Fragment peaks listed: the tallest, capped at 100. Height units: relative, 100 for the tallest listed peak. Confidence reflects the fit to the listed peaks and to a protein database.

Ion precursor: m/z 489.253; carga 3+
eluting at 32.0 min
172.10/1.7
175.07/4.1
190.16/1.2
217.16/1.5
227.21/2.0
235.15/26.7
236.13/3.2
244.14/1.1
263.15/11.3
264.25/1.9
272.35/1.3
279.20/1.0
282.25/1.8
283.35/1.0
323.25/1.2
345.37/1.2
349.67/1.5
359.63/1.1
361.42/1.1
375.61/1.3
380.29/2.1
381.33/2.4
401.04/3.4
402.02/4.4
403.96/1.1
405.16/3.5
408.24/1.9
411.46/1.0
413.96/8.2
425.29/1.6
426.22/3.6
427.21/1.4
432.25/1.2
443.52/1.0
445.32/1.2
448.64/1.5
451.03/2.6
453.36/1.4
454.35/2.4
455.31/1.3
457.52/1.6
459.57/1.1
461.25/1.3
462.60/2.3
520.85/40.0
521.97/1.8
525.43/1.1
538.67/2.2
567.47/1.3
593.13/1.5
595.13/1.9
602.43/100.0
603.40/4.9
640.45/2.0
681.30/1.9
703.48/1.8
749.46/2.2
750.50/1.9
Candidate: DFYVDQIHR[Label:13C(6)15N(4)]PR[Label:13C(6)15N(4)]
Certainty: confident, 99%
Modifications: a heavy SILAC label on R9 and a heavy SILAC label on R11; Theoretical neutral mass: 1464.7377 Da; Matched intensity: 70%; Cleavages seen: 4 of 10; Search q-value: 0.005; Protein match: Ceramide very long chain fatty acid hydroxylase SCS7 (SCS7, Q03529); Protein positions: 166-176; Organism: Saccharomyces cerevisiae; Precursor neutral mass: 1464.737 Da; Order not shown by the fragments: V4-D5, Q6-R11
Ion assignments: {"413.96": "y6²⁺", "520.85": "y8²⁺", "602.43": "y9²⁺", "402.02": "y9³⁺", "451.03": "y10³⁺", "263.15": "b2", "426.22": "b3", "640.45": "b5", "235.15": "a2", "427.21": "b3 M+1"}

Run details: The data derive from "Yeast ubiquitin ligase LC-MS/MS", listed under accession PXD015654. Origin (species): Saccharomyces cerevisiae. Protein cleavage by trypsin. Mass spectrometer: LTQ Orbitrap Velos. Fragmentation method: CID. MS2 resolution: low (0.5 m/z tolerance).